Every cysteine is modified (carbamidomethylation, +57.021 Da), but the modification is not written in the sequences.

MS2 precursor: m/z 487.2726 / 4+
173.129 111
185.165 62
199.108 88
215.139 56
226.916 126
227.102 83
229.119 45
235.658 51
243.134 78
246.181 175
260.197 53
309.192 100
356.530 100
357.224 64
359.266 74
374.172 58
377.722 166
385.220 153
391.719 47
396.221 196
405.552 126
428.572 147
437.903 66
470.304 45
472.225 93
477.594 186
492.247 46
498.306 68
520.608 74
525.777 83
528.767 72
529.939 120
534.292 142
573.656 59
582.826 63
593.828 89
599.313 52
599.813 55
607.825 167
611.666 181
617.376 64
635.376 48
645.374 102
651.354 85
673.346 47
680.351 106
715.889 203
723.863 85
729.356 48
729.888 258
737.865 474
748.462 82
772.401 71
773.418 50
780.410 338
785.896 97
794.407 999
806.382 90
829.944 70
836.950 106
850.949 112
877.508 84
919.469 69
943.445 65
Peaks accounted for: {"215.139": "int(EL-CO)", "229.119": "b2", "243.134": "int(EL)", "246.181": "y2", "356.530": "b8^3", "357.224": "a3", "359.266": "y3", "374.172": "int(PFE)", "385.220": "b3", "391.719": "b6^2", "405.552": "b9^3", "437.903": "b10^3", "498.306": "b4", "525.777": "b8-NH3^2", "529.939": "b12^3", "534.292": "b8^2", "582.826": "y9^2", "599.313": "b9-NH3^2", "599.813": "b9-NH3^2 isotope", "607.825": "b9^2", "611.666": "y14^3", "617.376": "a5", "635.376": "y5", "645.374": "b5", "651.354": "y10^2", "715.889": "y11-H2O^2", "729.888": "b11^2", "785.896": "b12-NH3^2", "794.407": "b12^2", "850.949": "b13^2"}
Best match: IN(deam)RIFHERFPFELVK [95%]
Modified residues: deamidation on N2
Monoisotopic mass: 1945.0574 Da
Explained intensity: 52%
Observed mass: 1945.061 Da

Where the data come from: Digestion protease: trypsin. Mass spectrometer Orbitrap Exploris 480, fragmentation HCD.